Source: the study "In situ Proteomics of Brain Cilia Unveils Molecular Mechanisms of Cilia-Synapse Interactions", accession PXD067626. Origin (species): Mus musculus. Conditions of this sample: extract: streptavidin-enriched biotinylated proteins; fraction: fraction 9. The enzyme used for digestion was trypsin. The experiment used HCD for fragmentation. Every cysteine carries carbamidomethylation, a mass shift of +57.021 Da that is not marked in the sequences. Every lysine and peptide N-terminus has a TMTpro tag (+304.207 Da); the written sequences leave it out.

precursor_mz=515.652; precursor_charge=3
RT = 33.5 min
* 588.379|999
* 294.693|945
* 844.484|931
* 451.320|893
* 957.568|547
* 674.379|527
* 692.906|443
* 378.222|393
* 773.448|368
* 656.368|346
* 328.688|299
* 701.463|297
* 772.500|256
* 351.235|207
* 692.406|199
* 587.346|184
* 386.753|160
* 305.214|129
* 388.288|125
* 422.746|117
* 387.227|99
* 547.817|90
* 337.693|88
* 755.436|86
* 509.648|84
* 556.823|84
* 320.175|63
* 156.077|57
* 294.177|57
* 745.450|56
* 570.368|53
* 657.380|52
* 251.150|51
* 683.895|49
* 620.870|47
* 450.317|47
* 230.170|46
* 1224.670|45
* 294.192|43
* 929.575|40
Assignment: PNASVALHK (99%)
Modifications: only the fixed ones
Formula: C57[13C]14H119N15[15N]4O18
Theoretical neutral mass: 1543.9332 Da
Intensity explained: 75%
Backbone bonds with an ion: 6 of 8
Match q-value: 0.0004
Taxon: Mus musculus
Neutral mass: 1543.934 Da
What each peak is: 451.32 y1; 588.38 y2; 294.69 y2++; 701.46 y3; 351.24 y3++; 772.50 y4; 386.75 y4++; 587.35 b3; 674.38 b4; 773.45 b5; 844.48 b6; 957.57 b7; 547.82 b8++; 570.37 y2-H2O; 656.37 b4-H2O; 755.44 b5-H2O; 745.45 a5; 929.58 a7; 509.65 precursor-H2O+++; 251.15 internal LH; 305.21 whole tag